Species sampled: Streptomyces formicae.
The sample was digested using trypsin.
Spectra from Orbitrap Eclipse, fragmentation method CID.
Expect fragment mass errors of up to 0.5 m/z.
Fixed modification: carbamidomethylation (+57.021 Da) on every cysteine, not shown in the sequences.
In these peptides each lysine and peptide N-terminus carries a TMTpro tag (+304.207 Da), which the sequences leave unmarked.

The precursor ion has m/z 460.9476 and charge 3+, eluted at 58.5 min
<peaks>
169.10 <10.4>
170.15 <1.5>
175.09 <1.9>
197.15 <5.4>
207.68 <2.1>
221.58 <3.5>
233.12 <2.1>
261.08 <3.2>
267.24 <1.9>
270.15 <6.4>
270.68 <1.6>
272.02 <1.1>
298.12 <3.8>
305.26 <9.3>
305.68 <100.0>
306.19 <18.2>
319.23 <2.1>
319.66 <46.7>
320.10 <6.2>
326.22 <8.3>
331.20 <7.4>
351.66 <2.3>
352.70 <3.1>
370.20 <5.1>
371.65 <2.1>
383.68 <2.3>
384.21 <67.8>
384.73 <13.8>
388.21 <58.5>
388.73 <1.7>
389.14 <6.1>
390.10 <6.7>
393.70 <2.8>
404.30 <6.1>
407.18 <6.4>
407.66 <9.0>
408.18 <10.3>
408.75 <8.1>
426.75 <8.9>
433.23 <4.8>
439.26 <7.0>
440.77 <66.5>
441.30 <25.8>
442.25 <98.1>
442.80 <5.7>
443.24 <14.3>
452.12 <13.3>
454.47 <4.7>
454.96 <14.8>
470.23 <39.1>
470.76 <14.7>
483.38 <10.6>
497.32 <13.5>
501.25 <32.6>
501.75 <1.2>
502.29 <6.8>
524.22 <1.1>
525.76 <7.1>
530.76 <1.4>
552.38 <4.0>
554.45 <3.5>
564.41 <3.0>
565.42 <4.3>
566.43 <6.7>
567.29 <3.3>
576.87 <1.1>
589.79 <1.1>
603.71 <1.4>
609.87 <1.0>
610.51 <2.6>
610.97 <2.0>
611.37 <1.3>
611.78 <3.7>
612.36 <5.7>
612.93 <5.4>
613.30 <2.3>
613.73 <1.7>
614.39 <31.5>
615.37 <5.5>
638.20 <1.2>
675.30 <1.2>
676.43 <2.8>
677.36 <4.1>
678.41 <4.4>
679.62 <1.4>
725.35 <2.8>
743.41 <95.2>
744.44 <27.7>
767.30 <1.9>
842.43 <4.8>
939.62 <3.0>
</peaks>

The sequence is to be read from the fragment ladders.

Precursor neutral mass is 1379.821 Da (m/z 460.9476, charge state 3+).

Series: y; read from: C-terminus; start: water plus a proton (19.018):
y 331.20: +312.18 = maybe R + R
y 388.21: +57.01 = G
y 501.25: +113.04 = L/I
y 614.39: +113.14 = L/I
y 743.41: +129.02 = E
y 842.43: +99.02 = V
y 939.62: +97.19 = P
MH+ - last y ion: 441.21 = H with the terminal +304.21

Partial sequence: HPVELLG[312.18]. Each L may be isoleucine.

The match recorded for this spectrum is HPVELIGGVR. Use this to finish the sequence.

312.18: GVR, 312.191 by calculation
Whole peptide: calculated 1379.821 Da, measured 1379.821.

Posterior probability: 0.99
Ion assignments:
mz,ion
331.20,y3
388.21,y4
501.25,y5
614.39,y6
743.41,y7
842.43,y8
939.62,y9
470.23,y9++
442.25,b1
270.15,b2++
319.66,b3++
384.21,b4++
440.77,b5++
497.32,b6++
525.76,b7++
554.45,b8++
370.20,y4-H2O
454.96,parent-H2O+++
615.37,y6 13C
744.44,y7 13C